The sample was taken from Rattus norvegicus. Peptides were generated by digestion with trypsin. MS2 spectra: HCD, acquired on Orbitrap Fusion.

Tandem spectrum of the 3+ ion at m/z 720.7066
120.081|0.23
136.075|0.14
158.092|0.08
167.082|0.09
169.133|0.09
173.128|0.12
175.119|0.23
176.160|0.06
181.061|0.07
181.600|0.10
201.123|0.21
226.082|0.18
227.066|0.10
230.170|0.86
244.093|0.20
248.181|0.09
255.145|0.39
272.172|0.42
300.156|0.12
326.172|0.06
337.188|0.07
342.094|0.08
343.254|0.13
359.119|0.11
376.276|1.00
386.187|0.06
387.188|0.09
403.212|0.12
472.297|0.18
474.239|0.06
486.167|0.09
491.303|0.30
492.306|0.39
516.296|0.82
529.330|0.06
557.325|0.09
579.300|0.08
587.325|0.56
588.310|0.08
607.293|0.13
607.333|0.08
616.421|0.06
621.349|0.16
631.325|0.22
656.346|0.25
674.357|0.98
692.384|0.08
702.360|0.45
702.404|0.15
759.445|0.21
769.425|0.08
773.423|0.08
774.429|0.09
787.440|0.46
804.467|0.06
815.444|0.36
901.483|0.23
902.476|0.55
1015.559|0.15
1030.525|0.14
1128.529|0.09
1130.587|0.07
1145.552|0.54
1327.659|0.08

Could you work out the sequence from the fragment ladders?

The precursor appears at m/z 720.7066 with charge 3+; its neutral mass is 2159.098 Da.

y series, C-terminal residue first, counted from water plus a proton (19.018):
y1 175.119: +156.101 = R
y2 272.172: +97.053 = P
y3 403.212: +131.040 = M
y4 516.296: +113.084 = L/I
y5 631.325: +115.029 = D
y6 702.360: +71.035 = A
y7 815.444: +113.084 = L/I
y8 902.476: +87.032 = S
y9 1015.559: +113.083 = L/I
y10 1130.587: +115.028 = D
Subtracting the last y ion from MH+: 1029.52 = a gap (residues unknown)

b ladder (N-terminus first), start = proton (1.007):
b1 343.254: +342.247 = L/I with the terminal +229.16
b2 472.297: +129.043 = E
b3 587.325: +115.028 = D
b4 674.357: +87.032 = S
b5 787.440: +113.083 = L/I
b6 901.483: +114.043 = N
b7 1030.525: +129.042 = E
b8 1145.552: +115.027 = D

The peptide matched here is (tmt)-IEDSINEDLSLADLMPR; its mass is calculated as 2159.098 Da. The ladders do not distinguish L from I.

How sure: 99%
Peak annotations:
- y1-NH3, 158.092
- internal SI-CO, 173.128
- y1, 175.119
- internal SI, 201.123
- internal NE-H2O, 226.082
- tag ion, 230.170
- internal NE, 244.093
- y2-NH3, 255.145
- y2, 272.172
- internal LAD, 300.156
- b1, 343.254
- internal NED, 359.119
- y3-NH3, 386.187
- internal SLAD, 387.188
- y3, 403.212
- b2, 472.297
- y4, 516.296
- b3, 587.325
- y5, 631.325
- b4-H2O, 656.346
- b4, 674.357
- y6, 702.360
- a5, 759.445
- b5-H2O, 769.425
- b5, 787.440
- y7, 815.444
- b6, 901.483
- y8, 902.476
- y9, 1015.559
- b7, 1030.525
- b8-NH3, 1128.529
- y10, 1130.587
- b8, 1145.552
- b10-H2O, 1327.659